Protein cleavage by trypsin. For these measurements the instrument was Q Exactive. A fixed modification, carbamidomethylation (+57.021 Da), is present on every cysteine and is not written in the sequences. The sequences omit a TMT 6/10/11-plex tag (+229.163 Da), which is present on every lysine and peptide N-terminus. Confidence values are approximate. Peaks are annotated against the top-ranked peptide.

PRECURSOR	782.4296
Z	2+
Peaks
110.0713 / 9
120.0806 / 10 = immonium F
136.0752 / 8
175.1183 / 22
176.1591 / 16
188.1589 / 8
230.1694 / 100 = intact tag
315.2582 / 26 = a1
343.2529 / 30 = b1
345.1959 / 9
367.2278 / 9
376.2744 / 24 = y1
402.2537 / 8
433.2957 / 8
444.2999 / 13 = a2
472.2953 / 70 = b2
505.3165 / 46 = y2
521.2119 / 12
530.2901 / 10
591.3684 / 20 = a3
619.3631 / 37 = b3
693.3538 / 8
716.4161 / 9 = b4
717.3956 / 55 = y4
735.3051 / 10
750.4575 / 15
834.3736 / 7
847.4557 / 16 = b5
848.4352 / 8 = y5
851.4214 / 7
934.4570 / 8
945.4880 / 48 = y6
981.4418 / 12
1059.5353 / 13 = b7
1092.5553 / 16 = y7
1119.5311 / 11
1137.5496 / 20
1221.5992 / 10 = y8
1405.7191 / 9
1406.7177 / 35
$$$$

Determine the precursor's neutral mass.
1562.845 Da, the result of (m/z minus 1.00728) times 2.

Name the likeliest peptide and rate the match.
IEFPMPDEK (firm)

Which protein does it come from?
Uncharacterized protein (NEMVEDRAFT_v1g49000, A7SB03), residues 10 to 18.

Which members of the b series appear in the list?
b1, b2, b3, b4, b5 and b7.

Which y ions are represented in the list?
y1, y2, y4, y5, y6, y7 and y8.